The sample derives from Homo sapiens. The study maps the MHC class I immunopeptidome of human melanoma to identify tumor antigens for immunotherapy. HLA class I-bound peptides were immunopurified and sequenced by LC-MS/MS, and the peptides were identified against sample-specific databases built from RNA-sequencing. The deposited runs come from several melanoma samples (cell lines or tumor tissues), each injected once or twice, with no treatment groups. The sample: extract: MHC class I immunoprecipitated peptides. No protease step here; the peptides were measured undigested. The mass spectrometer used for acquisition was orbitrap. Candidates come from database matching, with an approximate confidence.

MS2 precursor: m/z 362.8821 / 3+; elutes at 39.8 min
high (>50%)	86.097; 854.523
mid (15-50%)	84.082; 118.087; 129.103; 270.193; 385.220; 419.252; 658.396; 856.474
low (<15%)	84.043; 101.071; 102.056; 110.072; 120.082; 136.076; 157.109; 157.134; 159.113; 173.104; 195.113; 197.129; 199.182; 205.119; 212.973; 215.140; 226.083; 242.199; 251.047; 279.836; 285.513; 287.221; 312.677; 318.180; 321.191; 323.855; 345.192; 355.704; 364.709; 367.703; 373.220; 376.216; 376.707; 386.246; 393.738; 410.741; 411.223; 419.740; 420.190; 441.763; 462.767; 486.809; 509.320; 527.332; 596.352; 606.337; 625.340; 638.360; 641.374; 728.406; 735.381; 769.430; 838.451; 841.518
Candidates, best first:
1) RLKENQISV (confidence 0.99)
Modified residues: none; Formula: C46H83N15O15; Calculated mass: 1085.6193 Da; Mass error: +4.7 ppm; Intensity explained: 43%; Bond coverage: 6 of 8; Protein: D site-binding protein (DBP, Q10586); Observed mass: 1085.624 Da
Peak identities: 118.087 [y1] | 205.119 [y2] | 270.193 [b2] | 527.332 [b4] | 641.374 [b5] | 321.191 [b5++] | 769.430 [b6] | 385.220 [b6++] | 441.763 [b7++] | 509.320 [b4-H2O] | 312.677 [b5-NH3++] | 376.216 [b6-H2O++] | 376.707 [b6-NH3++] | 242.199 [a2] | 84.043 [imm. E-H2O] | 84.082 [imm. K-NH3] | 86.097 [imm. L/I] | 101.071 [imm. Q] | 102.056 [imm. E]